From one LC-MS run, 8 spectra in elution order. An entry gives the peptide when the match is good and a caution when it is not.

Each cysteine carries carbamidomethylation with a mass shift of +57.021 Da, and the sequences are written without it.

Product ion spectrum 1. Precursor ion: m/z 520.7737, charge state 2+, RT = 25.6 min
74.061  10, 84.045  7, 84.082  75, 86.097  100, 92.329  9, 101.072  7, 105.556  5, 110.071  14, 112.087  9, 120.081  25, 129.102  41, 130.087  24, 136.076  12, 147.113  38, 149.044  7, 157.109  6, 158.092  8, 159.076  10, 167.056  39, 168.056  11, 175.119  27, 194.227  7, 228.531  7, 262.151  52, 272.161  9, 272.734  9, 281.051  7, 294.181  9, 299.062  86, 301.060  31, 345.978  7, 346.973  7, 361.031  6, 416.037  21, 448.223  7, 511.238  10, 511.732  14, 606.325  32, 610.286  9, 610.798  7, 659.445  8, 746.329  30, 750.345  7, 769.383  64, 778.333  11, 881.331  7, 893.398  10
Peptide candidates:
1. TGIYTSDRK - fairly confident
Modifications: none; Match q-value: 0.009
Fragment annotation: 74.061 a_1, 84.082 imm K-NH3, 86.097 imm L/I, 112.087 imm R-NH3, 129.102 y_1-H2O, 130.087 y_1-NH3, 136.076 imm Y, 147.113 y_1, 159.076 b_2, 272.161 b_3, 606.325 y_5, 769.383 y_6

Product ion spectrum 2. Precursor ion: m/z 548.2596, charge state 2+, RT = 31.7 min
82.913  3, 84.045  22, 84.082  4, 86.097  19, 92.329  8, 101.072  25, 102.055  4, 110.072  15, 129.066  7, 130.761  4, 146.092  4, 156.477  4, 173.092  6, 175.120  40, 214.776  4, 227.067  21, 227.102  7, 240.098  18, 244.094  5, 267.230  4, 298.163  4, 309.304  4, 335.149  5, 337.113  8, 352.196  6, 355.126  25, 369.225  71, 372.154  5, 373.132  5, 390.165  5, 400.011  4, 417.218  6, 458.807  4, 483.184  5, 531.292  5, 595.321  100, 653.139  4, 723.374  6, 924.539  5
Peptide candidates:
1. EDQQPEPPR - confident
Modifications: none; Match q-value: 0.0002
Fragment annotation: 84.045 imm E-H2O, 101.072 imm Q, 102.055 a_1, 175.120 y_1, 227.067 b_2-H2O, 227.102 internal-PE, 244.094 internal-DQ, 298.163 y_5 2+, 352.196 y_3-NH3, 355.126 b_3-H2O, 369.225 y_3, 372.154 internal-DQQ, 373.132 b_3, 417.218 y_7-H2O 2+, 483.184 b_4-H2O, 595.321 y_5, 723.374 y_6

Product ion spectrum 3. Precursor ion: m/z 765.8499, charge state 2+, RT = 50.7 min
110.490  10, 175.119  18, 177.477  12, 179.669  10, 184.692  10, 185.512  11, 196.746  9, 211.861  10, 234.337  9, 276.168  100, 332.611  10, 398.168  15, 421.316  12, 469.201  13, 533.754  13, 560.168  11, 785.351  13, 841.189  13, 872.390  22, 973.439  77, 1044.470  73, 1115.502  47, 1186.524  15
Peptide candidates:
1. GTEGAAATSSSCLYR - fairly confident
Modifications: only the fixed ones; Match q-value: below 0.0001
Fragment annotation: 175.119 y_1, 398.168 b_5-H2O, 469.201 b_6-H2O, 785.351 y_6, 872.390 y_7, 973.439 y_8, 1044.470 y_9, 1115.502 y_10, 1186.524 y_11

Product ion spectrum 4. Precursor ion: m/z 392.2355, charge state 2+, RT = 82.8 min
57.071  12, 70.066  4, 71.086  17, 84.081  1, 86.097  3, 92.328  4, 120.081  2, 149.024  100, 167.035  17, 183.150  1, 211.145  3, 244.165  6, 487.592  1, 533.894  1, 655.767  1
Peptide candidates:
1. IPEISPK - fairly confident
Modifications: none; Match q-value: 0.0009
Fragment annotation: 70.066 imm P, 84.081 imm K-NH3, 86.097 imm L/I, 183.150 a_2, 211.145 b_2, 244.165 y_2

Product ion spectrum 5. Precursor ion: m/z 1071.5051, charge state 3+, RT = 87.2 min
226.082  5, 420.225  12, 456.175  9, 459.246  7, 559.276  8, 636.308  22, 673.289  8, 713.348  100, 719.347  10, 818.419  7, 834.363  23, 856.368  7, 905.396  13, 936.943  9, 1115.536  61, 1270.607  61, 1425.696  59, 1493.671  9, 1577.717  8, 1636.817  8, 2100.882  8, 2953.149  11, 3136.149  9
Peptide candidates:
1. ETNEAQPPGPAPSDDAPLPGPGPSDVSDVAAEK - tentative
Fragment annotation: 420.225 internal-PPGPA, 456.175 b_4-H2O, 559.276 y_11 2+, 636.308 y_13 2+, 673.289 b_6, 713.348 y_15 2+, 719.347 y_7, 818.419 y_8, 1270.607 y_27 2+, 1425.696 y_15

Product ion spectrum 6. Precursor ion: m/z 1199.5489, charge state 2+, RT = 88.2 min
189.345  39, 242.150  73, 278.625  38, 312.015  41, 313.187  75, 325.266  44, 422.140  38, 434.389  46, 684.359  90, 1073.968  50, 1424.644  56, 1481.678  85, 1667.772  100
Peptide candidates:
1. IQAMSEAGEGPYSETYTFSTTK - fairly confident
Modifications: none; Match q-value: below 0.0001
Fragment annotation: 242.150 b_2, 313.187 b_3, 684.359 y_6, 1424.644 y_12, 1481.678 y_13

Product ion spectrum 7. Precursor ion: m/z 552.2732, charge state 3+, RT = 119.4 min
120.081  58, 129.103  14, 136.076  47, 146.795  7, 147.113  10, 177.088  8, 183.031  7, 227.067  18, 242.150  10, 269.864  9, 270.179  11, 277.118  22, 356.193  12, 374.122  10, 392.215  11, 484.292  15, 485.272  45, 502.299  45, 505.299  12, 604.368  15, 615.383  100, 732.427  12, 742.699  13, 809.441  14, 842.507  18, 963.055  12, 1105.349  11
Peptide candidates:
1. EDEYFENIIQNLK - fairly confident
Modifications: none; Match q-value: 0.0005
Fragment annotation: 120.081 imm F, 129.103 y_1-H2O, 136.076 imm Y, 147.113 y_1, 227.067 b_2-H2O, 242.150 internal-IQ, 277.118 internal-FE, 356.193 internal-IQN, 374.122 b_3, 484.292 y_4-H2O, 485.272 y_4-NH3, 502.299 y_4, 615.383 y_5, 842.507 y_7

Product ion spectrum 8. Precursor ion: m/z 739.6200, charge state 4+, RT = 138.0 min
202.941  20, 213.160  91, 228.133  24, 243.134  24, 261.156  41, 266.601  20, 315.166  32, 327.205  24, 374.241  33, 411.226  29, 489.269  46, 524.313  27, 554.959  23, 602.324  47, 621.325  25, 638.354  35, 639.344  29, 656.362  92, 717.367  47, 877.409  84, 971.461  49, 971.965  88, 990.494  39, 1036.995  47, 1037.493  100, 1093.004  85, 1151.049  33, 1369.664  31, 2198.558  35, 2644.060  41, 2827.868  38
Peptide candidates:
1. VLESINVQMDENTLHEILCEVDLNK - fairly confident
Modifications: only the fixed ones; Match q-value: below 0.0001
Fragment annotation: 213.160 b_2, 228.133 internal-IN, 243.134 internal-LE, 261.156 y_2, 315.166 internal-SIN, 327.205 internal-INV, 374.241 y_3, 411.226 b_4-H2O, 489.269 y_4, 524.313 b_5-H2O, 638.354 b_6-H2O, 656.362 b_6, 877.409 y_7, 971.461 y_16 2+, 971.965 y_16 2+ iso1, 990.494 y_8, 1036.995 y_17 2+, 1037.493 y_17 2+ iso1

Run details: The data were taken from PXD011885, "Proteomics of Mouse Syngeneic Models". Organism: Mus musculus. Ten commonly used mouse syngeneic tumor models were characterised by proteomics, alongside genomics and transcriptomics, to compare them with human tumors for immuno-oncology model selection. Cells grown in vitro and tumors grown in immunocompetent strain-matched mice were split into membrane-enriched and soluble fractions. These runs are membrane fractions, one per model. Experimental condition: strain: RENCA; tumor type: renal cancer; extract: membrane-enriched fraction. Enzymatic digestion was performed using trypsin. Acquired on Q Exactive with HCD.